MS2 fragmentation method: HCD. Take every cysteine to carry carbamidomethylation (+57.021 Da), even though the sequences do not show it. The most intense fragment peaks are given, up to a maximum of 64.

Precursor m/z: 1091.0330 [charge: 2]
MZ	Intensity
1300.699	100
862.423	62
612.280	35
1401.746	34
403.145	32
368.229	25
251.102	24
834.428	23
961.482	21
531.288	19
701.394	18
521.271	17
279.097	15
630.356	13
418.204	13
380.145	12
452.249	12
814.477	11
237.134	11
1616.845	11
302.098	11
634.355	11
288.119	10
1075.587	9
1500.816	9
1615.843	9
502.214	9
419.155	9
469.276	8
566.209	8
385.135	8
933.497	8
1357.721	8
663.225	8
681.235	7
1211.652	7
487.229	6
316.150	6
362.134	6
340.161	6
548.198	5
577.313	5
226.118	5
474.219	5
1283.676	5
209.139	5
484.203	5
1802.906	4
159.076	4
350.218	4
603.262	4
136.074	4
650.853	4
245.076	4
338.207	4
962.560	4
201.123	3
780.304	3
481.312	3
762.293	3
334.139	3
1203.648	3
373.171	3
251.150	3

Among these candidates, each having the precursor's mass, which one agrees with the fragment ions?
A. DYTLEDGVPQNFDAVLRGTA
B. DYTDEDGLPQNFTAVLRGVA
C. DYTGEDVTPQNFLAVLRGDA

Final answer: C, DYTGEDVTPQNFLAVLRGDA.

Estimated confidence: 99%
Fragment assignments: imm. Y (136.074), internal-TG (159.076), internal-VT (201.123), internal-PQ (226.118), internal-ED (245.076), a2 (251.102), b2 (279.097), internal-TGE (288.119), internal-GED (302.098), internal-DVT (316.150), internal-PQN (340.161), b3-H2O (362.134), b3 (380.145), internal-TGED (403.145), y4 (418.204), b4-H2O (419.155), internal-PQNF (487.229), y5 (531.288), b5-H2O (548.198), b5 (566.209), y6 (630.356), y12^2 (650.853), b6-H2O (663.225), b6 (681.235), y7 (701.394), b7-H2O (762.293), b7 (780.304), y8 (814.477), y10 (1075.587), y11 (1203.648), y12-NH3 (1283.676), y12 (1300.699), y13 (1401.746), y14 (1500.816), y15 (1615.843), y15 M+1 (1616.845)